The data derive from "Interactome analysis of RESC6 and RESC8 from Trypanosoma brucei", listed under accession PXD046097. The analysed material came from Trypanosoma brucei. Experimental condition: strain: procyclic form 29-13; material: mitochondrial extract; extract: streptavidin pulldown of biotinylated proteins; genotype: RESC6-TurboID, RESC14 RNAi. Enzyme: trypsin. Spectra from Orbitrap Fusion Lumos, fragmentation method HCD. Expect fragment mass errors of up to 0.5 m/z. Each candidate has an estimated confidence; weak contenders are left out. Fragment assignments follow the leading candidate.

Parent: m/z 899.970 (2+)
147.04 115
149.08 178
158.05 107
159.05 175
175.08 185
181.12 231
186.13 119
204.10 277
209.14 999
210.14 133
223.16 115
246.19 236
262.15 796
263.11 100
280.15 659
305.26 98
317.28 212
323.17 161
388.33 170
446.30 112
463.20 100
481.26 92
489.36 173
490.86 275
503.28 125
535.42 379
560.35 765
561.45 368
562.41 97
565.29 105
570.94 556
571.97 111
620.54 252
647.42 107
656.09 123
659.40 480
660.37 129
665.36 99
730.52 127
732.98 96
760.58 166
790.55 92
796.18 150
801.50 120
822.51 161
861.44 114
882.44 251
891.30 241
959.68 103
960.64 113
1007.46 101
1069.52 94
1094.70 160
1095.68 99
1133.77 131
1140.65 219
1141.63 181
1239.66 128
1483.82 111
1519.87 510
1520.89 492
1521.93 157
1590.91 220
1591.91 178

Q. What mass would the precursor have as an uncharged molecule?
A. 1797.925 Da = 2 × (m/z − 1.00728).

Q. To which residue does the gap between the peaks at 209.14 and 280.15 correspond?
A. The residue mass of alanine (A) is 71.04, which matches the gap of 71.01.

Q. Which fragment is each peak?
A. 209.14 b2+; 262.15 b3-H2O+; 560.35 y6+; 280.15 b3+; 570.94 b13++; 1519.87 y17+; 1520.89 y17+ isotope; 659.40 y7+; 535.42 b12++; 561.45 y6+ isotope; 204.10 y2+; 620.54 b14++; 891.30 p-H2O++; 181.12 a2+; 1590.91 y18+; 1140.65 b13+; 317.28 y3+; 1141.63 b13+ isotope; 1591.91 y18+ isotope; 489.36 y5+; 388.33 y4+; 760.58 y17++; 822.51 b9-H2O+ or y19-H2O++; 796.18 y18++; 1133.77 y13+; 660.37 y7+ isotope; 1239.66 b14+; 730.52 y8+; 656.09 b15++; 801.50 y9+; 186.13 y2-H2O+; 147.04 y1+; 446.30 b5-H2O+; 565.29 b6+; 959.68 y11+; 1069.52 b12+

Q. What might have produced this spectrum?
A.
- HAAPSTTSSSAAAVATALGK (near certain)

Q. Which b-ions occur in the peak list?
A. b2, b3, b6, b12, b13, b14 and b15.